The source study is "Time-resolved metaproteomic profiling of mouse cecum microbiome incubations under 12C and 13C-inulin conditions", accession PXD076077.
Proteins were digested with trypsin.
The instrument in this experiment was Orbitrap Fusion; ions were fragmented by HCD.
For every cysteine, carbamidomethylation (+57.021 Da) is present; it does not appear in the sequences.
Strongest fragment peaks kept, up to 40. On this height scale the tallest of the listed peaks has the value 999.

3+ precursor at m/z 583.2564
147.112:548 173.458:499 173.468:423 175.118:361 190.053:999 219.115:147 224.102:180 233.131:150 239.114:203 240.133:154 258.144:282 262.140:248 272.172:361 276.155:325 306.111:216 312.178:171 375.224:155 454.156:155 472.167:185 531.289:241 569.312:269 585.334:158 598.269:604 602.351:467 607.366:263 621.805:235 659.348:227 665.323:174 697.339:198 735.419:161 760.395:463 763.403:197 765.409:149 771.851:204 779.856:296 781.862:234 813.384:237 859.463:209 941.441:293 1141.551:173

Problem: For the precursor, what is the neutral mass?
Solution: Using (m/z − 1.00728) × 3, the mass is 1746.747 Da.

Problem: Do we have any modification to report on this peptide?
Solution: Yes, record acetylation on the N-terminus and oxidation on M1.

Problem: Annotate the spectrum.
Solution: 175.118 = y1 +R, 569.312 = y4 +HKE, 813.384 = y6 +ED, 941.441 = y7 +Q, 1141.551 = y9 +SL, 621.805 = y10++ +T, 665.323 = y11++ +S, 779.856 = y13++ +DN, 190.053 = b1 +[Acetyl]-M[Oxidation], 276.155 = y4-H2O++

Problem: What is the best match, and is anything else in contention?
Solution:
1. [Acetyl]-M[Oxidation]DNSTSLQEDHKER (99%)

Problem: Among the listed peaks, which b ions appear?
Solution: b1.

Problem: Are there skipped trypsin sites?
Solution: 1, after K12.